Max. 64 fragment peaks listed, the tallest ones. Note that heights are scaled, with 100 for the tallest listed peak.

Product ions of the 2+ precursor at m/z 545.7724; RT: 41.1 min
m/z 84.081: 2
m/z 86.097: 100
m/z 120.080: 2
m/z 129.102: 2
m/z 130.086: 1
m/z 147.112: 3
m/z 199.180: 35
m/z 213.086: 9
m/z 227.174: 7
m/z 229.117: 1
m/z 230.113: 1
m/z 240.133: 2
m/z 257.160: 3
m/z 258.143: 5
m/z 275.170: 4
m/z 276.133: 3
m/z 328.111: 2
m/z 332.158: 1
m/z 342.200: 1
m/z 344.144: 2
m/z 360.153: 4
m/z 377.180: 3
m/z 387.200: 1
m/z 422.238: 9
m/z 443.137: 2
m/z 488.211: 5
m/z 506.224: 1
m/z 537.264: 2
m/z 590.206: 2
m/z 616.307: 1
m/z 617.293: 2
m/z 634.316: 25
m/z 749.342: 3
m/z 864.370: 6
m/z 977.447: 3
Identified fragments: y1 (147.112) | y2 (275.170) | y3 (422.238) | y4 (537.264) | y5 (634.316) | y6 (749.342) | y7 (864.370) | y8 (977.447) | b2 (227.174) | b3 (342.200) | y1-H2O (129.102) | y1-NH3 (130.086) | y2-H2O (257.160) | y2-NH3 (258.143) | y5-H2O (616.307) | y5-NH3 (617.293) | a2 (199.180) | internal DP (213.086) | internal LD (229.117) | internal FQ (276.133) | internal DDP (328.111) | internal LDD (344.144) | internal PDF (360.153) | internal DDPD (443.137) | internal PDFQ (488.211) | immonium K-NH3 (84.081) | immonium L/I (86.097) | immonium F (120.080)
Interpretation: ILDDPDFQK
Posterior probability: 0.99
Chemical formula: C49H75N11O17 | Mass error: -3.7 ppm | Cleavages seen: 8 of 8 | Protein match: Biotin carboxylase (accC, A0A0K2GCB2) | Stretches of unproven order: none

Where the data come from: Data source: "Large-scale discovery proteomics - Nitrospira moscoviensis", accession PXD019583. The analysed material came from Nitrospira moscoviensis. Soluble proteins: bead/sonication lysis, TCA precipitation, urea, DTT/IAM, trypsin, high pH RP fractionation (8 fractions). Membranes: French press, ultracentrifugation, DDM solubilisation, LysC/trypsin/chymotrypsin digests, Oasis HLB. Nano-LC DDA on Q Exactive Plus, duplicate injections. Recorded for this sample: run type: fraction series; strain: M-1; genome: NZ_CP011801.1; material: cells; medium: NOB mineral salts medium with nitrite; setting: membrane bioreactor, steady state; extract: soluble protein fraction, high pH reversed-phase fractionated; fraction: high pH fraction 2. The protein sample was treated with trypsin for digestion.